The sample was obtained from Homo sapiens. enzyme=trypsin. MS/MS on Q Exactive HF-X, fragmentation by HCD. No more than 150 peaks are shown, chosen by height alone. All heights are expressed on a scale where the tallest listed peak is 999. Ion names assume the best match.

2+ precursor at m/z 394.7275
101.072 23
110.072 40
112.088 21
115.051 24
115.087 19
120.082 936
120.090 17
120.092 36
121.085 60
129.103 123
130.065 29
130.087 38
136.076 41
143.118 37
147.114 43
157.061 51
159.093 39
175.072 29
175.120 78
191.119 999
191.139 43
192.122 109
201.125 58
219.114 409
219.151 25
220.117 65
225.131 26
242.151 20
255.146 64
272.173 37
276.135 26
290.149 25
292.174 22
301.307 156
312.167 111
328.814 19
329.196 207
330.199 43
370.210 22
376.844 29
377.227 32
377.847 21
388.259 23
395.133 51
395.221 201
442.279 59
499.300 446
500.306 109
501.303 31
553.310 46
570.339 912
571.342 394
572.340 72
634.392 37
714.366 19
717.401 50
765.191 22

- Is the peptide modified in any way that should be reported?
  Negative.

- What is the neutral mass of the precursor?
  In daltons, 787.440, from (m/z − 1.00728) × 2.

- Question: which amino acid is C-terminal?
  R (arginine).

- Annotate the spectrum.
  - y1 +R, 175.12
- y2 +P, 272.17
- y3 +G, 329.20
- y4 +L, 442.28
- y5 +G, 499.30
- y6 +A, 570.34
- y7 +F, 717.40
- b2 +AF, 219.11
- b3 +A, 290.15
- y2-NH3, 255.15
- y3-NH3, 312.17
- y6-NH3, 553.31
- a2, 191.12
- AGL internal, 242.15
- FAG internal, 276.14
- immonium R-NH3, 112.09
- immonium F, 120.08
- immonium F M+1, 121.09
- a2 M+1, 192.12
- b2 M+1, 220.12
- y3 M+1, 330.20
- y5 M+1, 500.31
- y6 M+1, 571.34
- y6 M+2, 572.34

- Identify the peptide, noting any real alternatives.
  AFAGLGPR
Conf.: very high, 99%

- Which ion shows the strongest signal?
  At m/z 191.119: a2, corresponding to the first 2 residues (AF), charge 1+, minus CO.

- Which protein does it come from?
  Collagen alpha-1(II) chain (COL2A1, P02458), residues 1222 to 1229.

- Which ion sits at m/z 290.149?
  The peak at m/z 290.149 comes from b3, that is, the first 3 residues (AFA), charge 1+.

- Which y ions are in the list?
  y1, y2, y3, y4, y5, y6 and y7.